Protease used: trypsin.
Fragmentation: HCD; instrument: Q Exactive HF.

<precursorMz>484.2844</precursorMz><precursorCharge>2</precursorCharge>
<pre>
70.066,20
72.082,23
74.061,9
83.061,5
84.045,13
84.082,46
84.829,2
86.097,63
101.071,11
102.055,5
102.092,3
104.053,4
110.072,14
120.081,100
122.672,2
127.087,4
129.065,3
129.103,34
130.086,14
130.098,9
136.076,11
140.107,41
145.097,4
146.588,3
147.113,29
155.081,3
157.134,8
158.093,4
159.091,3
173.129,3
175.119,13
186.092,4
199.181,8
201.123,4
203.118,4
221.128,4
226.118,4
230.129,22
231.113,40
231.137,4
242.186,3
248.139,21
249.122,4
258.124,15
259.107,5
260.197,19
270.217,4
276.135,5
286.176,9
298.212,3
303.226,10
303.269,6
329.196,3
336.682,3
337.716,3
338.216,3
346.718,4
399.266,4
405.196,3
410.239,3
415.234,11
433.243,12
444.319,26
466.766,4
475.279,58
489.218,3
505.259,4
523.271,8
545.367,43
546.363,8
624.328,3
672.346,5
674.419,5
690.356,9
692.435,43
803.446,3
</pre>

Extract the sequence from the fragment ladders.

The uncharged mass of the precursor at m/z 484.2844 (2+) is 966.554 Da.

With water plus a proton (19.018) as the starting point, the y ladder from the C-terminus reads:
y1 147.113: +128.095 = K
y2 260.197: +113.084 = L/I
y 444.319: +184.122 = a gap that fits A + L/I (order open)
y 545.367: +101.048 = T
y 692.435: +147.068 = F
Step from the last y ion to MH+: 275.13 = a gap that fits F + Q, or K + M(+15.99) (order open)

Together the steps give [275.13 Da]FT[184.122 Da]LK, with each open stretch written as its mass. Read L as L or I.

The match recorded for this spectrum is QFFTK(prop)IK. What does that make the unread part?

275.13: QF, 275.127 by calculation
184.122: K(prop), 184.121 by calculation
Calculated mass 966.554 Da; observed 966.554 Da.

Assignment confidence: probable
Explained peaks: 147.11 -> y1; 260.20 -> y2; 444.32 -> y3; 545.37 -> y4; 692.44 -> y5; 346.72 -> y5++; 276.14 -> b2; 129.10 -> y1-H2O; 130.09 -> y1-NH3; 242.19 -> y2-H2O; 674.42 -> y5-H2O; 337.72 -> y5-H2O++; 258.12 -> b2-H2O; 259.11 -> b2-NH3; 405.20 -> b3-H2O; 690.36 -> b5-H2O; 803.45 -> b6-H2O; 101.07 -> a1; 248.14 -> a2; 475.28 -> parent-H2O++; 221.13 -> internal-FT-CO; 231.11 -> internal-FT-H2O; 249.12 -> internal-FT; 270.22 -> internal-K(prop)I-CO; 286.18 -> internal-TK(prop); 298.21 -> internal-K(prop)I; 415.23 -> internal-FTK(prop)-H2O; 433.24 -> internal-FTK(prop); 74.06 -> immonium T; 84.05 -> immonium Q-NH3; 84.08 -> immonium K-NH3; 86.10 -> immonium L/I; 120.08 -> immonium F